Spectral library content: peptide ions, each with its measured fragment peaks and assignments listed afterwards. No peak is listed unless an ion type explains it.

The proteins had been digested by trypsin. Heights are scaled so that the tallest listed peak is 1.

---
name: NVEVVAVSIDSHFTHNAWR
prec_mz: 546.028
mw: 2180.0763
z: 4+
mz_array: [102.055,110.071,120.081,175.119,186.124,214.118,270.182,343.160,534.762,578.274,635.784,683.338,692.331,784.383,820.898,870.428,870.933,931.442,1068.514,1270.558]
intensity_array: [0.14,0.26,0.47,0.28,1.00,0.25,0.15,0.12,0.11,0.25,0.24,0.13,0.12,0.25,0.17,0.09,0.11,0.33,0.15,0.11]
annotation: ["E immonium","H immonium","F immonium","y_1","a_2","b_2","int VVA","b_3","y_8^2","y_9^2","y_10^2","y_5","y_11^2","y_6","y_14^2","y_15^2","y_15^2+i","y_7","y_8","y_10"]
ID confidence: 99%